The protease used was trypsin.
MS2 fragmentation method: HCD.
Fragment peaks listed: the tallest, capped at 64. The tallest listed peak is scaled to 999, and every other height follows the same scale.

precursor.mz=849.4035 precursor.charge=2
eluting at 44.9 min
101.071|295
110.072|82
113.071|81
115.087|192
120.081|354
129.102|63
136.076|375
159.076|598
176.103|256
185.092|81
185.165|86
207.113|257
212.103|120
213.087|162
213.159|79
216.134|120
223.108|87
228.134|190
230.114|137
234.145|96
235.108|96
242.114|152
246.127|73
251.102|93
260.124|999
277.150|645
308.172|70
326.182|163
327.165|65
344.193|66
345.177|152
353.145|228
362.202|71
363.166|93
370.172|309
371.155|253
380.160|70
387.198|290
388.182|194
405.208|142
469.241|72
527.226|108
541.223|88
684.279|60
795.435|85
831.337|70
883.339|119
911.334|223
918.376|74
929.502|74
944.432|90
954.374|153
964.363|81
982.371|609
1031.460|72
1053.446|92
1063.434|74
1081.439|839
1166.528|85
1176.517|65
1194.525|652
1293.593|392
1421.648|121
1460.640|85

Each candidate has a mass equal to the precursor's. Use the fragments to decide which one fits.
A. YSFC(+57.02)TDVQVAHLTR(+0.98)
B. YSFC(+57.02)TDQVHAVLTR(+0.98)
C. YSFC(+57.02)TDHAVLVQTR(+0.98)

C fits best. Match counts for b and y ions: 4 for A, 4 for B and 11 for C.

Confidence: 90%
Ions assigned: imm. Q at 101.07 | imm. H at 110.07 | imm. F at 120.08 | imm. Y at 136.08 | y1-NH3 at 159.08 | y1 at 176.10 | internal-VL-CO at 185.17 | internal-SF-CO at 207.11 | internal-QT-H2O at 212.10 | internal-VL at 213.16 | a2 at 223.11 | internal-VQ at 228.13 | internal-QT at 230.11 | internal-SF at 235.11 | b2 at 251.10 | y2-NH3 at 260.12 | y2 at 277.15 | internal-HAV at 308.17 | a3 at 370.17 | b3-H2O at 380.16 | y3-H2O at 387.20 | y3-NH3 at 388.18 | y3 at 405.21 | b9++ at 541.22 | a7 at 883.34 | b7 at 911.33 | a8 at 954.37 | b8-H2O at 964.36 | b8 at 982.37 | a9 at 1053.45 | b9-H2O at 1063.43 | b9 at 1081.44 | a10 at 1166.53 | b10-H2O at 1176.52 | b10 at 1194.53 | b11 at 1293.59 | b12 at 1421.65